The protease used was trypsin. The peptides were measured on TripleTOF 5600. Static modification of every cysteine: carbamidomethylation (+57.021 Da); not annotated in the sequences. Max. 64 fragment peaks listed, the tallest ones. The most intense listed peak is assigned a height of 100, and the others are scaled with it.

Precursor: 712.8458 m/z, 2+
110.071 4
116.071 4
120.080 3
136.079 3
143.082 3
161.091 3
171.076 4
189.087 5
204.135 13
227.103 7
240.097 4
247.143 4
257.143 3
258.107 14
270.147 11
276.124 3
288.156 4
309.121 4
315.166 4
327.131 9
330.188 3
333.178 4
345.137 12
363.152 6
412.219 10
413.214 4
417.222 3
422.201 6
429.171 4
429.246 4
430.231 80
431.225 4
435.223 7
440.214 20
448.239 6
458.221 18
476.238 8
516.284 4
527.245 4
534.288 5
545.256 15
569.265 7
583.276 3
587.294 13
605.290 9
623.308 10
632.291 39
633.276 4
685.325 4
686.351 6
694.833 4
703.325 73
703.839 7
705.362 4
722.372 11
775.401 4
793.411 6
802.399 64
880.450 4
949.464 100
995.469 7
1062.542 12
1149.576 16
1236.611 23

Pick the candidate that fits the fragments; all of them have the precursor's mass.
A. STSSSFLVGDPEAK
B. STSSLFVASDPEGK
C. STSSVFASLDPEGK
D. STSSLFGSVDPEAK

The answer is B.

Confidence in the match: 0.99
Explained peaks:
120.080  imm. F
161.091  a2
171.076  b2-H2O
189.087  b2
204.135  y2
227.103  int. PE
247.143  int. FV
258.107  b3-H2O
270.147  int. SSL-H2O
276.124  b3
288.156  int. SSL
315.166  y3-H2O
333.178  y3
345.137  b4-H2O
363.152  b4
412.219  y4-H2O
430.231  y4
435.223  int. SSLF
448.239  a5
458.221  b5-H2O
476.238  b5
527.245  y5-H2O
545.256  y5
605.290  b6-H2O
623.308  b6
632.291  y6
685.325  y7-H2O
703.325  y7
703.839  prec-H2O^2
722.372  b7
775.401  b8-H2O
793.411  b8
802.399  y8
880.450  b9
949.464  y9
995.469  b10
1062.542  y10
1149.576  y11
1236.611  y12